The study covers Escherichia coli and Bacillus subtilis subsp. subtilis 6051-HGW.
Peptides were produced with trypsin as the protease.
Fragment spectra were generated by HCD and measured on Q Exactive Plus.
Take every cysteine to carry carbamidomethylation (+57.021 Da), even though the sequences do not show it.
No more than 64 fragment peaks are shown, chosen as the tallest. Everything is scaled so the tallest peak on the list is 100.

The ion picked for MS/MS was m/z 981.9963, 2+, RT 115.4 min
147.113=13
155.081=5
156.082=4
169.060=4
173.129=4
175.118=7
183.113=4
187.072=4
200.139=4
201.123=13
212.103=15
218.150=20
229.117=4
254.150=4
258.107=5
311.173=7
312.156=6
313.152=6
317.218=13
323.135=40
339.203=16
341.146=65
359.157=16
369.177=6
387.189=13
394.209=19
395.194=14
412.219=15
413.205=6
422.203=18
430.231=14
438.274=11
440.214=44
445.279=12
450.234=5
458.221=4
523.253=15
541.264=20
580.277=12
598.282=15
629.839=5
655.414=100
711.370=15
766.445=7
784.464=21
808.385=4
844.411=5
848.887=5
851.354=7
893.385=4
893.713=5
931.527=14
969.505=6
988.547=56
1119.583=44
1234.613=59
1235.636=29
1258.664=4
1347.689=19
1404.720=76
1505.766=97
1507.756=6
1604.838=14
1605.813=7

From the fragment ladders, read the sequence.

Neutral precursor mass: 1961.978 Da, from m/z 981.9963 at charge 2+.

y series, read from the C-terminus, beginning at water plus a proton (19.018):
y1 147.113: +128.095 = K
y2 218.150: +71.037 = A
y3 317.218: +99.068 = V
y4 445.279: +128.061 = Q
y6 655.414: +210.135 = possibly L/I + P (order not shown)
y7 784.464: +129.050 = E
y8 931.527: +147.063 = F
y9 988.547: +57.020 = G
y10 1119.583: +131.036 = M
y11 1234.613: +115.030 = D
y12 1347.689: +113.076 = L/I
y13 1404.720: +57.031 = G
y14 1505.766: +101.046 = T
y15 1604.838: +99.072 = V
Remaining mass between the last y ion and MH+: 358.15 = a stretch that the mass alone does not identify

b ions, from the N-terminus, starting at a proton (1.007):
b? 187.072: +186.065 = possibly W, or A + D, or E + G (order not shown)
b? 258.107: +71.035 = A
b? 359.157: +101.050 = T
b? 458.221: +99.064 = V
b? 844.411: +386.190 = a stretch that the mass alone does not identify

Result: [gap 186.065]ATVTGLDMGFE[gap 210.135]QVAK, incomplete where a mass is shown. Any L could be I.

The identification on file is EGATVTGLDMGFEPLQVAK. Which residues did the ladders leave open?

Gap 186.065 -> EG (186.064)
Gap 210.135 -> PL (210.137)
The whole peptide comes to 1961.977 Da, against 1961.978 measured.

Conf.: 99%
Fragment ions:
655.414: y6
1505.766: y14
1404.720: y13
341.146: b4-18
1234.613: y11
988.547: y9
1119.583: y10
440.214: b5-18
784.464: y7
218.150: y2
541.264: b6-18
1347.689: y12
359.157: b4
339.203: internal PLQ
598.282: b7-18
711.370: b8-18
430.231: a5
1604.838: y15
931.527: y8
387.189: internal TGLD
317.218: y3
147.113: y1
201.123: y2-17
445.279: y4
438.274: internal PLQV
766.445: y7-18
844.411: b9
258.107: b3
169.060: b2-18
187.072: b2
200.139: y2-18
458.221: b5
229.117: internal LD